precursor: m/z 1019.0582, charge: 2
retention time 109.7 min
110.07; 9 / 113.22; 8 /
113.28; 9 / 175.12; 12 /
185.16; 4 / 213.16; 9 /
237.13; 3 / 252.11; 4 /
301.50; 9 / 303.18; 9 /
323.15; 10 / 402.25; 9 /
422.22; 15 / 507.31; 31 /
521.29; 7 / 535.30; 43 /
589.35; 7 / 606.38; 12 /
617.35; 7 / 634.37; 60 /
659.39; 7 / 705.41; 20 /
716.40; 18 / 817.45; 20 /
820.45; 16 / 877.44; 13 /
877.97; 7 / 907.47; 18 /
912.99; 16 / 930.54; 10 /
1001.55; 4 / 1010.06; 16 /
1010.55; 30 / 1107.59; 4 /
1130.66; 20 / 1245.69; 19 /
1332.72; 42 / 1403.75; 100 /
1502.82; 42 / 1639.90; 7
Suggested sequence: LVANHVASDISLTGGTVVQR 99%
Molecular formula: C87H149N27O29
Theoretical neutral mass: 2036.1015 Da
Precursor error: +0.2 ppm
Explained peaks:
110.07: immonium H
175.12: y1
185.16: a2
213.16: b2
237.13: internal HV
252.11: internal NH
303.18: y2
323.15: internal ANH
402.25: y3
422.22: internal VANH
507.31: a5
535.30: b5
606.38: a6
617.35: b6-NH3
634.37: b6
659.39: y6
705.41: b7
716.40: y7
817.45: y8
820.45: y16++
907.47: b9
912.99: y18++
930.54: y9
1010.06: p-H2O++
1010.55: p-NH3++
1107.59: b11
1130.66: y11
1245.69: y12
1332.72: y13
1403.75: y14
1502.82: y15
1639.90: y16

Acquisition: Sample conditions: organism: Gallus gallus; fraction: high-pH fraction 7. Digestion was done with trypsin. Recorded with HCD fragmentation (instrument: Q Exactive).